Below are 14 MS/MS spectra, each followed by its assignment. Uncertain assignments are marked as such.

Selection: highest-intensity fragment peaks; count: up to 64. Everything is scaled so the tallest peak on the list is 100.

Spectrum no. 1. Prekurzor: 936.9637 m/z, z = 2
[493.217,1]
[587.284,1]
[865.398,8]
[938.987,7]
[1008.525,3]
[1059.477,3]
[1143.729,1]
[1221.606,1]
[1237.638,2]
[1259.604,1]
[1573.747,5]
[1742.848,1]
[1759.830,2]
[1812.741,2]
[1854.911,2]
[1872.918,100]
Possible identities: {"IWGGSLSLGHPFGATGC(cam)R": 0.90}
Explained intensity: 88%; Protein: Trifunctional enzyme subunit beta, mitochondrial (Hadhb, Q99JY0); Species: Mus musculus; Measured neutral mass: 1871.913 Da; Peptide ends: one end was not made by the enzyme
Fragment matches:
mz,ion
493.217,y4
865.398,y8
1008.525,b10
1059.477,y10
1259.604,y12
1573.747,y16
1759.830,y17
1872.918,precursor

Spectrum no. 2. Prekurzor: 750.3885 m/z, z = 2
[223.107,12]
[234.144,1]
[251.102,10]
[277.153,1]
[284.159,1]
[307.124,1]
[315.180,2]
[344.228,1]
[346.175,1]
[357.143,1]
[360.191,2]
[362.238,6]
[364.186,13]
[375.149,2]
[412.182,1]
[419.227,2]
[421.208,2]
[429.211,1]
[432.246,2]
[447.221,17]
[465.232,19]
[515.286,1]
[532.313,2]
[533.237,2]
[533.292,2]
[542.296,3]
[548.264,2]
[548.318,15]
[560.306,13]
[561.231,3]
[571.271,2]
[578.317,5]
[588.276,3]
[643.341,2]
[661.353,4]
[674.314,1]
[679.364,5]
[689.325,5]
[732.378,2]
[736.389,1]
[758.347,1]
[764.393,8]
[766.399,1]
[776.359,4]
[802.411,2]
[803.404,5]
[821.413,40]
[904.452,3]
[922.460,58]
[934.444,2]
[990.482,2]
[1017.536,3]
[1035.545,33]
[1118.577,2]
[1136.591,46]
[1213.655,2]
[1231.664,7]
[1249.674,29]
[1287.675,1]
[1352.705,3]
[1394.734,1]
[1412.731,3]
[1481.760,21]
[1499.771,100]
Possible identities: {"LYSTIWPYLESK": 0.75}
Measured neutral mass: 1498.762 Da
Fragment matches:
mz,ion
223.107,internal YS-28
234.144,y2
251.102,internal YS
277.153,b2
346.175,b3-18
364.186,b3
447.221,b4-18
465.232,b4
560.306,b5-18
578.317,b5
736.389,y6
764.393,b6
904.452,y7-18
922.460,y7
1017.536,y8-18
1035.545,y8
1118.577,y9-18
1136.591,y9
1499.771,precursor

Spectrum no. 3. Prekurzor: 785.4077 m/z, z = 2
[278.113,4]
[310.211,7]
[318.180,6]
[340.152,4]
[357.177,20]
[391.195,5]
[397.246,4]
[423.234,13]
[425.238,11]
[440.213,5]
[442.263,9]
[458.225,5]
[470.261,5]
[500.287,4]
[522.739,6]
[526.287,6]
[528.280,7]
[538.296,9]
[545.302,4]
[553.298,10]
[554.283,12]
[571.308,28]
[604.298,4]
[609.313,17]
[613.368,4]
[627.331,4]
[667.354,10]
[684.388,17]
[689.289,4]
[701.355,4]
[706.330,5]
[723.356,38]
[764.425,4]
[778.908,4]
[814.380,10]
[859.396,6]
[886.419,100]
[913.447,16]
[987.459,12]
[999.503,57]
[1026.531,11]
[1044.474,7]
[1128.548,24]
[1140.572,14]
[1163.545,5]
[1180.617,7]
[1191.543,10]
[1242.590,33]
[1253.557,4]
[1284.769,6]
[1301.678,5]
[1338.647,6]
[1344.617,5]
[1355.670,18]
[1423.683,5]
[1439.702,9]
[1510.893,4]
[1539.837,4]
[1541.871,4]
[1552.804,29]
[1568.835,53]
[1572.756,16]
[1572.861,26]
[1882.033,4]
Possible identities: {"LTLNEIYNWFTR": 0.99}
Explained intensity: 56%; Measured neutral mass: 1568.801 Da; Peptide ends: one end was not made by the enzyme
Fragment matches:
mz,ion
278.113,internal YN
310.211,b3-18
357.177,internal LNE
391.195,internal IYN
423.234,y3
425.238,b4-17
442.263,b4
458.225,internal TLNE
470.261,internal LNEI
553.298,b5-18
554.283,b5-17
571.308,b5
609.313,y4
684.388,b6
706.330,y5-17
723.356,y5
886.419,y6
999.503,y7
1128.548,y8
1242.590,y9
1338.647,y10-17
1355.670,y10
1439.702,y11-17

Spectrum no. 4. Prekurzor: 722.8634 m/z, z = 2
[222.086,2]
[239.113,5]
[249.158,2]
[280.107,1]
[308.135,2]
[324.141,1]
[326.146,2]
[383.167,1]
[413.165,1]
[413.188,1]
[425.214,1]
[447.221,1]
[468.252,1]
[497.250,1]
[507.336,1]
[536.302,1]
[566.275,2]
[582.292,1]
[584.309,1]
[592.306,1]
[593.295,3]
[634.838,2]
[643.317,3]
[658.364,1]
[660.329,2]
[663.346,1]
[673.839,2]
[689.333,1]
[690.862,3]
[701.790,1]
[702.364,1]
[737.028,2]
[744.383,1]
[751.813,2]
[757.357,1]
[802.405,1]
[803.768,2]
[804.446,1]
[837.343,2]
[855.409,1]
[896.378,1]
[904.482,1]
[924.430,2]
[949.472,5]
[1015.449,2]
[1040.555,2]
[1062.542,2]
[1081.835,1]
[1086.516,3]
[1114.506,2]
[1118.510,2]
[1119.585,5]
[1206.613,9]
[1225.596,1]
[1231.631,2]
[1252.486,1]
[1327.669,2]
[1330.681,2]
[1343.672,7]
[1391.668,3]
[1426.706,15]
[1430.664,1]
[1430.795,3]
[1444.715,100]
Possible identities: {"THSGIFTLYSYR": 0.99}
Explained intensity: 59%; Protein: Presequence protease, mitochondrial (Pitrm1, Q8K411); Species: Mus musculus; Measured neutral mass: 1443.712 Da; Peptide ends: one end was not made by the enzyme
Fragment matches:
mz,ion
239.113,b2
308.135,b3-18
326.146,b3
383.167,b4
425.214,y3
643.317,b6
802.405,y6
949.472,y7
1119.585,y9
1206.613,y10
1343.672,y11
1444.715,precursor

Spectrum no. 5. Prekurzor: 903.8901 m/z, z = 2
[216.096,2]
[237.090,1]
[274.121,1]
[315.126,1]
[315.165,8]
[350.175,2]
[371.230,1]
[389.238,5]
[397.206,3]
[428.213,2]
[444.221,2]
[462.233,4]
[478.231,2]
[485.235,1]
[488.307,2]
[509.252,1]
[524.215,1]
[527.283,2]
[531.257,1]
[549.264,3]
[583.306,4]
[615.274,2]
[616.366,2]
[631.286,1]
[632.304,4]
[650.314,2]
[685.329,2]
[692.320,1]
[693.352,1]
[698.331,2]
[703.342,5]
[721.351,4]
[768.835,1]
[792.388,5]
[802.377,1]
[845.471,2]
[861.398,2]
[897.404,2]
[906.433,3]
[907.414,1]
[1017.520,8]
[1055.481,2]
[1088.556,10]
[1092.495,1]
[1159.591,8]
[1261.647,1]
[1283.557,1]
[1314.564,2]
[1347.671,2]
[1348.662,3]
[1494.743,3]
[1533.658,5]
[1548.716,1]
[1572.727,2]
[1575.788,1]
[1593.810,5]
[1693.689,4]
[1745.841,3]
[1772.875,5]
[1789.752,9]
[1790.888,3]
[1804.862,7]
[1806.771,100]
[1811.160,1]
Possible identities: {"LC(cam)YSNNGHYDSVYSK": 0.90}
Explained intensity: 44%; Protein: UDP-N-acetylglucosamine transferase subunit ALG13 (Alg13, Q9D8C3); Species: Mus musculus; Measured neutral mass: 1805.766 Da; Peptide ends: one end was not made by the enzyme
Fragment matches:
mz,ion
274.121,b2
397.206,y3
524.215,b4
583.306,y5
698.331,y6
861.398,y7
1055.481,y9
1283.557,y11
1533.658,y13
1693.689,y14
1806.771,precursor

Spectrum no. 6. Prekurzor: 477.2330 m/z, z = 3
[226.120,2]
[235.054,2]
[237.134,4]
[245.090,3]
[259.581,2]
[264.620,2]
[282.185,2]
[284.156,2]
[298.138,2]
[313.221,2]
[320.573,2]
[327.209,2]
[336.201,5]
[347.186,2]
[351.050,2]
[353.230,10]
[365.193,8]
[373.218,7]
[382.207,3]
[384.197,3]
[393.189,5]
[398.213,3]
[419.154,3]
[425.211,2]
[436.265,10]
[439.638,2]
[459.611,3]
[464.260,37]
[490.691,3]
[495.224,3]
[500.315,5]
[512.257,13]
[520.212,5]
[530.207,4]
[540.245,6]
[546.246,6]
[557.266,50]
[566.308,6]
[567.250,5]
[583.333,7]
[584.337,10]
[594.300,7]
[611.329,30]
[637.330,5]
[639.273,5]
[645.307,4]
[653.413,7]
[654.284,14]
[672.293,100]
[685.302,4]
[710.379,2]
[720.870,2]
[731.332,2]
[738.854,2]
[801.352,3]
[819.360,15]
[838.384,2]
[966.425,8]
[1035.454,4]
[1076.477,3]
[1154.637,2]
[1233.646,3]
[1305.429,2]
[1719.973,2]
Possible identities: {"VHVQFFDDS(-h2o)PTR": 0.80, "VHVQFFDD(-h2o)SPTR": 0.05}
The peaks do not settle the modification site.
Protein: DNA mismatch repair protein Msh6 (Msh6, P54276); Species: Mus musculus; Measured neutral mass: 1428.677 Da
Fragment matches (top candidate):
mz,ion
237.134,b2
336.201,b3
365.193,internal HVQ
373.218,y3
425.211,y4-17
436.265,a4
464.260,b4
512.257,internal HVQF
540.245,y5-17
557.266,y5
583.333,a5
594.300,b5-17
611.329,b5
654.284,y6-18
672.293,y6
801.352,y7-18
819.360,y7
966.425,y8
1076.477,y9-18

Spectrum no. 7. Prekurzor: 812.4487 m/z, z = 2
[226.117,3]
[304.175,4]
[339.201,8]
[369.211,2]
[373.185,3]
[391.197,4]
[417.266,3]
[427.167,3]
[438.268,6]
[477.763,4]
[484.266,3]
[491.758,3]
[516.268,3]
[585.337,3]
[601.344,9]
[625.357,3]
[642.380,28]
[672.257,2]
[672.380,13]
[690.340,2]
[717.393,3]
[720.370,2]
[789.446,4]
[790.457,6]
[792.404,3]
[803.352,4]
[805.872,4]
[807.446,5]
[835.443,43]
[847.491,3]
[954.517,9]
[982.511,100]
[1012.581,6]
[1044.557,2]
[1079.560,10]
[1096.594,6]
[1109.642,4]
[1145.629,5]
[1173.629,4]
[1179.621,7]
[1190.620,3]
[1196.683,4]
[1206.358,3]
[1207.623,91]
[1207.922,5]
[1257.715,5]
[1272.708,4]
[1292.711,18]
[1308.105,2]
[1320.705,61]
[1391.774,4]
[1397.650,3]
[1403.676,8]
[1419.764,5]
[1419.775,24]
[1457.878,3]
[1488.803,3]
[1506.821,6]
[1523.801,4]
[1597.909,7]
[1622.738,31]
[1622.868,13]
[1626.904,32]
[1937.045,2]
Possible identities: {"FRPSIAYFPQIVSV": 0.99}
Explained intensity: 68%; Protein: Isochorismatase domain-containing protein 2A (Isoc2a, P85094); Species: Mus musculus; Measured neutral mass: 1622.883 Da; Peptide ends: one end was not made by the enzyme
Fragment matches:
mz,ion
226.117,internal PQ
304.175,b2
339.201,internal PQI
369.211,internal PSIA
373.185,internal FPQ
417.266,y4
438.268,internal PQIV
491.758,b8^2
601.344,b5
625.357,y6-17
642.380,y6
672.380,b6
789.446,y7
807.446,a7
835.443,b7
954.517,a8
982.511,b8
1079.560,b9
1179.621,a10
1207.623,b10
1292.711,a11
1320.705,b11
1391.774,a12
1419.775,b12
1488.803,b13-18

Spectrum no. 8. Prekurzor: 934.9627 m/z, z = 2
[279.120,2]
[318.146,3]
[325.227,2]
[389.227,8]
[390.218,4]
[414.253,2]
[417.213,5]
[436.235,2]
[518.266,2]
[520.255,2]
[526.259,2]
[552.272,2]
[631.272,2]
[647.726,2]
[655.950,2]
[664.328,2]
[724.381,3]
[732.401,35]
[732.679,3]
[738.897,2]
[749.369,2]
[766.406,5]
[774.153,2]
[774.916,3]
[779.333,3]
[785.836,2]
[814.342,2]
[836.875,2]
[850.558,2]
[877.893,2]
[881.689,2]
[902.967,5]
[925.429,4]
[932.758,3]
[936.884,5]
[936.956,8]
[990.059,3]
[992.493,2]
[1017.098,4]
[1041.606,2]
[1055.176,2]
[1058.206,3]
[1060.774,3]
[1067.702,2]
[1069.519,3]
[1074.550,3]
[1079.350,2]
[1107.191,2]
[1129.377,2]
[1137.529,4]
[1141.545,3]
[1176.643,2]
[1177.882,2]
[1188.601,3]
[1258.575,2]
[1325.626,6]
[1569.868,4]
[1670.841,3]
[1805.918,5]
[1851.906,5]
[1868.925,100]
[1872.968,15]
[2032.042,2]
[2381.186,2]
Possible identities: {"M(ox)IGVTYGGDNIPLSPYR": 0.70}
Measured neutral mass: 1867.911 Da
Fragment matches:
mz,ion
318.146,b3
417.213,b4
518.266,b5
732.401,y6
902.967,precursor-64^2
1074.550,y9
1137.529,b11
1188.601,y11
1868.925,precursor

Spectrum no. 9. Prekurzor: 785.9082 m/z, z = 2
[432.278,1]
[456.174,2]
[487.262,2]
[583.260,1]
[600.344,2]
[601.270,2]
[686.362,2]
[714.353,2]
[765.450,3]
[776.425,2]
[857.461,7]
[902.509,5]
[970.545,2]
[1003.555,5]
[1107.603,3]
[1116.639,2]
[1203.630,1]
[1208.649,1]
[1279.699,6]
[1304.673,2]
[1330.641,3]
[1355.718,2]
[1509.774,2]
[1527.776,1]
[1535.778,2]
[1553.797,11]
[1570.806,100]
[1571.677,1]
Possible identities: {"SQFTHLAWINTPR": 0.90}
Explained intensity: 72%; Measured neutral mass: 1569.802 Da; Peptide ends: one end was not made by the enzyme
Fragment matches:
mz,ion
487.262,y4
583.260,b5-18
600.344,y5
601.270,b5
686.362,a6
714.353,b6
857.461,y7
970.545,y8
1107.603,y9
1208.649,y10
1355.718,y11
1570.806,precursor

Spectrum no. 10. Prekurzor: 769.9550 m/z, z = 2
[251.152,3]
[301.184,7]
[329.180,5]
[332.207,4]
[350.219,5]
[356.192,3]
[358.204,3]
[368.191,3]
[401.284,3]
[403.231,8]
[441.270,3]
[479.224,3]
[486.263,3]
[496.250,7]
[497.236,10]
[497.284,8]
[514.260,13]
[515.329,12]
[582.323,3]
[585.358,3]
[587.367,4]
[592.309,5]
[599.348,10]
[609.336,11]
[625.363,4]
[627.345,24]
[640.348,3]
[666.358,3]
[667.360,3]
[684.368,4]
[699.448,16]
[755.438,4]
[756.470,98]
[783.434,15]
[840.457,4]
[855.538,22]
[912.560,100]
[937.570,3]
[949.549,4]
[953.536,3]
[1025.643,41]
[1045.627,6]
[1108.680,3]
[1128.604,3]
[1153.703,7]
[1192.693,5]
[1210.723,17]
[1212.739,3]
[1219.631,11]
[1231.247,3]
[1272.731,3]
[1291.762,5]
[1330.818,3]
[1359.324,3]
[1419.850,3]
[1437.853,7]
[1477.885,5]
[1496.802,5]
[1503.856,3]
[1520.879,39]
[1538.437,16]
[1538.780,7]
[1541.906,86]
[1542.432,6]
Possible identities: {"TGGLGQLGVGLANLLR": 0.99}
Explained intensity: 61%; Protein: L-threonine 3-dehydrogenase, mitochondrial (Tdh, Q8K3F7); Species: Mus musculus; Measured neutral mass: 1537.895 Da; Peptide ends: one end was not made by the enzyme
Fragment matches:
mz,ion
301.184,a4
329.180,b4
356.192,internal GLGQ
368.191,b5-18
401.284,y3
486.263,a6
496.250,b6-18
497.236,b6-17
514.260,b6
515.329,y4
599.348,a7
609.336,b7-18
627.345,b7
666.358,b8-18
684.368,b8
699.448,y6
755.438,a9
756.470,y7
783.434,b9
840.457,b10
855.538,y8
912.560,y9
953.536,b11
1025.643,y10
1153.703,y11
1210.723,y12
1437.853,y15

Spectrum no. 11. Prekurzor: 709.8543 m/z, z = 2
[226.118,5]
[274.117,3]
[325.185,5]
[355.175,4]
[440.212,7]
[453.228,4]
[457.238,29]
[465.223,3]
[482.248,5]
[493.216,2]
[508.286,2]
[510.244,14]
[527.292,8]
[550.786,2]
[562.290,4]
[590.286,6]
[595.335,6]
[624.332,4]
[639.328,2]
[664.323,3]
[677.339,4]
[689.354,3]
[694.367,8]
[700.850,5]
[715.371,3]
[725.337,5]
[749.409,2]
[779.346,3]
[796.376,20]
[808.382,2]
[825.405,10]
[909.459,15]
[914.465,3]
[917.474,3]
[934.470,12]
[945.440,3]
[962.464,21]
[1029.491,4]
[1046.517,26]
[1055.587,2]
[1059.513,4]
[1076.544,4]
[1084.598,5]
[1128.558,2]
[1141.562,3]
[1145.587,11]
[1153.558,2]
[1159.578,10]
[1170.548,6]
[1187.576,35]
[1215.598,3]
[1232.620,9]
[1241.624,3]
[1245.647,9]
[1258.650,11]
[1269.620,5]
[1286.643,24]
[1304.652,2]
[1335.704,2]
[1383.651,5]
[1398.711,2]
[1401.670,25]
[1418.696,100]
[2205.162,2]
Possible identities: {"WSVHIAMHPQVN": 0.99}
Explained intensity: 76%; Protein: Fascin (Fscn1, Q61553); Species: Mus musculus; Measured neutral mass: 1417.694 Da; Peptide ends: one end was not made by the enzyme
Fragment matches:
mz,ion
226.118,internal PQ
274.117,b2
325.185,internal PQV
355.175,b3-18
440.212,y4-17
453.228,internal HIAM
457.238,y4
482.248,a4
510.244,b4
694.367,b6
700.850,precursor-18^2
725.337,y6
779.346,y7-17
796.376,y7
825.405,b7
909.459,y8
934.470,a8
962.464,b8
1029.491,y9-17
1046.517,y9
1059.513,b9
1128.558,y10-17
1145.587,y10
1159.578,a10
1170.548,b10-17
1187.576,b10
1215.598,y11-17
1232.620,y11
1258.650,a11
1269.620,b11-17
1286.643,b11
1418.696,precursor

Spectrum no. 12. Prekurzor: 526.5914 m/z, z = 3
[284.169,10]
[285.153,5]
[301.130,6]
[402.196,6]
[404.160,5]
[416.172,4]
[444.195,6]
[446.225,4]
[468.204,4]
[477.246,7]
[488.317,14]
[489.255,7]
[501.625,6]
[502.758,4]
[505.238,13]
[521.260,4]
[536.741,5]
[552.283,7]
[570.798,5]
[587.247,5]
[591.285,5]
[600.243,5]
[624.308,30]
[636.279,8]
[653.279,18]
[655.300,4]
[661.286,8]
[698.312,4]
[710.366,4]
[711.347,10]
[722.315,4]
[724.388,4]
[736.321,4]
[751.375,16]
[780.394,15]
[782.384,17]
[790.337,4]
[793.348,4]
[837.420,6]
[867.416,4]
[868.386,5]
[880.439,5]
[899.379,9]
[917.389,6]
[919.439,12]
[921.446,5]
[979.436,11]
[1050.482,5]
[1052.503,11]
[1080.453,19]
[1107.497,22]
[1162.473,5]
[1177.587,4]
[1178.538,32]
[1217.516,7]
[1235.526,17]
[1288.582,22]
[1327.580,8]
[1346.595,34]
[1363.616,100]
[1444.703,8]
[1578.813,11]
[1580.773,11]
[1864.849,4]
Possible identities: {"TLGQAGMHATYYHK": 0.99}
Explained intensity: 39%; Protein: Mitochondrial import receptor subunit TOM40 homolog (Tomm40, Q9QYA2); Species: Mus musculus; Measured neutral mass: 1576.752 Da; Peptide ends: one end was not made by the enzyme
Fragment matches:
mz,ion
284.169,y2
711.347,y5
782.384,y6
867.416,b9
919.439,y7
1050.482,y8
1107.497,y9
1178.538,y10
1288.582,y11-18
1346.595,y12-17
1363.616,y12

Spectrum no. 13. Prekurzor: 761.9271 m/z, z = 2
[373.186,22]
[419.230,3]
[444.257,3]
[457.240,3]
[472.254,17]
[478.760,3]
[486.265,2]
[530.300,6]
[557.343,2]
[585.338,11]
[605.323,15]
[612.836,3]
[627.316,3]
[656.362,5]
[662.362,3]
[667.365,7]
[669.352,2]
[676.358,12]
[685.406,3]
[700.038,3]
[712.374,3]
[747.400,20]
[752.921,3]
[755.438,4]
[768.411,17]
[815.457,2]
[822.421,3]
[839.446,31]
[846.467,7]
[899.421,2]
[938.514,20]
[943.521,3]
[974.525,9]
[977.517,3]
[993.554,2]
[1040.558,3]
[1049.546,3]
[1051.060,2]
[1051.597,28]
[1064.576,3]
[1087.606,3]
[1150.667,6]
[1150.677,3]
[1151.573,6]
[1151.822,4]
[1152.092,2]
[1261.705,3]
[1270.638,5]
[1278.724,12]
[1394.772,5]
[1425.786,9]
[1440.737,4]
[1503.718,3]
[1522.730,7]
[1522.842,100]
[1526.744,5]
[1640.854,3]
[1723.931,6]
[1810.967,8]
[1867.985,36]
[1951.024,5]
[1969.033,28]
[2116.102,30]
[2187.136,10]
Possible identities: {"PFQVLVATHAGLNR": 0.99}
Explained intensity: 52%; Protein: Bifunctional polynucleotide phosphatase/kinase (Pnkp, Q9JLV6); Species: Mus musculus; Measured neutral mass: 1521.840 Da; Peptide ends: one end was not made by the enzyme
Fragment matches:
mz,ion
373.186,b3
444.257,a4
472.254,b4
530.300,y5
557.343,a5
585.338,b5
667.365,y6
752.921,precursor-18^2
755.438,b7
768.411,y7
822.421,y8-17
839.446,y8
938.514,y9
993.554,b9
1051.597,y10
1064.576,b10
1150.667,y11
1261.705,y12-17
1278.724,y12
1425.786,y13
1522.842,precursor

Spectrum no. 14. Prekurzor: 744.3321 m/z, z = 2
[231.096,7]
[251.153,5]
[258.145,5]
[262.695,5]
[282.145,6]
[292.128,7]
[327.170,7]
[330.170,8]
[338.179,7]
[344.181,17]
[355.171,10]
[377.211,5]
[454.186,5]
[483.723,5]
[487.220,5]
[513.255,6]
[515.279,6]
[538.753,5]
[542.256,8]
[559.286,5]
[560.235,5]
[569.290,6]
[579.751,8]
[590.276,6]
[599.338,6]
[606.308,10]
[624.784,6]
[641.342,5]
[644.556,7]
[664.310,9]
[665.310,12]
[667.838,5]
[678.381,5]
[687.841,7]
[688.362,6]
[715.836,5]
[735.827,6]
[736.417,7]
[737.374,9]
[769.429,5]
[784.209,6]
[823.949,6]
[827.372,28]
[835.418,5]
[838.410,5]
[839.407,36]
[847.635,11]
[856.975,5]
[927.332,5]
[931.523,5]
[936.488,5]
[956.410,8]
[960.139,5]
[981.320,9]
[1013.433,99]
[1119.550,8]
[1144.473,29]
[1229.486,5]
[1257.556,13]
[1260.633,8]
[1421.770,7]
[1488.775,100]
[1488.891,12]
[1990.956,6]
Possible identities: {"TELMGEYYYYR": 0.99}
Explained intensity: 31%; Protein: L-threonine 3-dehydrogenase, mitochondrial (Tdh, Q8K3F7); Species: Mus musculus; Measured neutral mass: 1486.650 Da; Peptide ends: one end was not made by the enzyme
Fragment matches:
mz,ion
231.096,b2
338.179,y2
344.181,b3
664.310,y4
827.372,y5
956.410,y6
1013.433,y7
1144.473,y8
1257.556,y9

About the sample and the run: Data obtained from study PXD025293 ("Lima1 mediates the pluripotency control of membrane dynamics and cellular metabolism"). This sample is of Mus musculus origin. Proteolysis was carried out with trypsin. The instrument in this experiment was timsTOF Pro. Fragment peaks have been charge-reduced to 1+ wherever their charge could be determined.